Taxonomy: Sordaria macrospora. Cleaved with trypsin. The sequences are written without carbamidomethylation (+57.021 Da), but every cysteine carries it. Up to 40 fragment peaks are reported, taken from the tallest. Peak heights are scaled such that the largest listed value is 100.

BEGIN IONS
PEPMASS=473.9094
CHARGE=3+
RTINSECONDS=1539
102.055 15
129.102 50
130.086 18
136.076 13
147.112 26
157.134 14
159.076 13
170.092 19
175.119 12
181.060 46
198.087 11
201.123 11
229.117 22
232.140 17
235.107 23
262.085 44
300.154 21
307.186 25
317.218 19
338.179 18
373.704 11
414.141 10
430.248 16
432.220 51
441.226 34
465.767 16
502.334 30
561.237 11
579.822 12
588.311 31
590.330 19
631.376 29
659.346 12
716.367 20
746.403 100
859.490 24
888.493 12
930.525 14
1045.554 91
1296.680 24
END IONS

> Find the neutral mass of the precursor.
Applying (m/z − 1.00728) × 3 yields 1418.706 Da.

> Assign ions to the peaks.
147.112: y1 +K; 317.218: y3 +GL; 502.334: y5 +GK; 631.376: y6 +E; 746.403: y7 +D; 373.704: y7^2; 859.490: y8 +I; 430.248: y8^2; 930.525: y9 +A; 465.767: y9^2; 1045.554: y10 +D; 579.822: y11^2 +I; 262.085: b2 +NM[+15.9949]; 561.237: b5 +IDA; 129.102: y1-H2O; 130.086: y1-NH3; 307.186: y6-H2O^2; 198.087: b2-CH4SO; 201.123: int ID-CO; 229.117: int ID; 300.154: int IDA; 102.055: immonium E

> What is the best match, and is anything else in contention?
  NM[+15.9949]IDAIDEGKGLK | 0.99
Probable second peptide in the scan: KLYGQIGAGVAEGR/3 at m/z 473.60, with 175.119: y1; 232.140: y2; 432.220: y4; 588.311: y6; 590.330: b5; 659.346: y7; 716.367: y8; 888.493: b9